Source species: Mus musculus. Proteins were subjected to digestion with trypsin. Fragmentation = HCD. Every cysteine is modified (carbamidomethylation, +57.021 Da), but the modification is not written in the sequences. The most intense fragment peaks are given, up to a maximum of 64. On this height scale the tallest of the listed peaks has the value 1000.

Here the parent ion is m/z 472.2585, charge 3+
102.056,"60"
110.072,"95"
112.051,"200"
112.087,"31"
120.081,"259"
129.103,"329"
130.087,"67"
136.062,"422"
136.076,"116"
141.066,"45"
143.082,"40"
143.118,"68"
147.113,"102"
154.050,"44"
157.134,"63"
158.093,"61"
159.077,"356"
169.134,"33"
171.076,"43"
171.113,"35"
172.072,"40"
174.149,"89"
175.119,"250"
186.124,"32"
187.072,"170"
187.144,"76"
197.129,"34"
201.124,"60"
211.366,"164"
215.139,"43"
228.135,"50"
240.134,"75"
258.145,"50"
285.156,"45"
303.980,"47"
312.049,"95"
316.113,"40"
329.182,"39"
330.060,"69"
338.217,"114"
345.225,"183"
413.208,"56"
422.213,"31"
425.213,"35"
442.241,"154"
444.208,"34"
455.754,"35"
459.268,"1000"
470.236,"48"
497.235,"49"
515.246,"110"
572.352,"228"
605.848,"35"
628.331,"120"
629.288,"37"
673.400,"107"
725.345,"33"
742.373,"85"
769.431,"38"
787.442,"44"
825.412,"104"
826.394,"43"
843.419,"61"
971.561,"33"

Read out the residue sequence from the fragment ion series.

The precursor is at m/z 472.2585, its charge is 3+, and its neutral mass is 1413.754 Da.

Stepping through the y ions from the C-terminus, beginning from water plus a proton (19.018):
y1 175.119: +156.101 = R
y3 345.225: +170.106 = possibly A + V, or G + L/I
y4 459.268: +114.043 = N
y5 572.352: +113.084 = L/I
y6 673.400: +101.048 = T
y7 787.442: +114.042 = N
y9 971.561: +184.119 = possibly A + L/I
Difference between MH+ and the last y ion: 443.20 = a gap, not read here

b ladder, read from the N-terminal end, beginning with a proton (1.007):
b? 187.072: +186.065 = possibly W, or A + D, or E + G
b? 316.113: +129.041 = E
b? 444.208: +128.095 = K
b? 515.246: +71.038 = A
b? 628.331: +113.085 = L/I
b? 742.373: +114.042 = N
b? 843.419: +101.046 = T

Result: <gap 186.065>EKALNTLN<gap 170.106>R, incomplete where a mass is shown. I and L are not distinguished.

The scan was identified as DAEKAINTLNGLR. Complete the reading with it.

The gap of 186.065 is DA, calculated 186.064.
The gap of 170.106 is GL, calculated 170.106.
Calculated mass 1413.758 Da; observed 1413.754 Da.

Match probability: 0.99
Peak assignments: 459.268 y4 | 159.077 a2 | 175.119 y1 | 572.352 y5 | 345.225 y3 | 187.072 b2 | 442.241 y4-17 | 628.331 b6 | 515.246 b5 | 673.400 y6 | 825.412 b8-18 | 742.373 b7 | 187.144 int. TL-28 | 240.134 int. EK-18 | 143.118 int. GL-28 | 158.093 y1-17 | 843.419 b8 | 102.056 imm(E) | 413.208 b8-18^2 | 228.135 int. IN | 258.145 int. EK | 497.235 b5-18 | 285.156 int. LNG | 787.442 y7 | 215.139 int. TL | 826.394 b8-17 | 316.113 b3 | 172.072 int. NG | 329.182 int. AEK | 769.431 y7-18 | 171.113 int. GL | 605.848 y11-18^2 | 197.129 int. TL-18 | 444.208 b4 | 971.561 y9 | 725.345 b7-17 | 422.213 b8^2 | 112.087 imm(R-17)